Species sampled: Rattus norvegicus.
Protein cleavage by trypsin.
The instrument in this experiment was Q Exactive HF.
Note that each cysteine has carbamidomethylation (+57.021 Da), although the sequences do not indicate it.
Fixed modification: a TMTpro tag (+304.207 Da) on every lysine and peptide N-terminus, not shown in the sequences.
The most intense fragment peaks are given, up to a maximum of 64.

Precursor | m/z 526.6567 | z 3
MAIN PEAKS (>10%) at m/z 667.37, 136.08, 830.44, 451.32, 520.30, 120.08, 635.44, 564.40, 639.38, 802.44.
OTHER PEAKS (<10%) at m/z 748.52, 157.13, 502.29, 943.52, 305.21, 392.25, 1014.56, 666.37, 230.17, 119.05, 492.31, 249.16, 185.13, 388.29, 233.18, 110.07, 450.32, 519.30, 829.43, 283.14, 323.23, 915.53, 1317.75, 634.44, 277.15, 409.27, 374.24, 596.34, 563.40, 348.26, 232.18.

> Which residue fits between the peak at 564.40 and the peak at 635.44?
The observed gap, 71.04, agrees with the residue mass of alanine (A), 71.04.

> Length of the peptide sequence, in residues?
It has 8 residues.

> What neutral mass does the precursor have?
1576.948 Da, obtained as 3 × (m/z − 1.00728).

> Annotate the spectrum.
[(120.08, "F immonium"), (136.08, "Y immonium"), (157.13, "internal IA-CO"), (185.13, "internal IA"), (249.16, "internal YI-CO"), (277.15, "internal YI"), (305.21, "whole tag"), (392.25, "b1"), (451.32, "y1"), (492.31, "a2"), (502.29, "b2-H2O"), (520.30, "b2"), (564.40, "y2"), (635.44, "y3"), (639.38, "a3"), (667.37, "b3"), (748.52, "y4"), (802.44, "a4"), (830.44, "b4"), (915.53, "a5"), (943.52, "b5"), (1014.56, "b6")]

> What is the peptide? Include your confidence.
SQFYIALK (prob. 99%)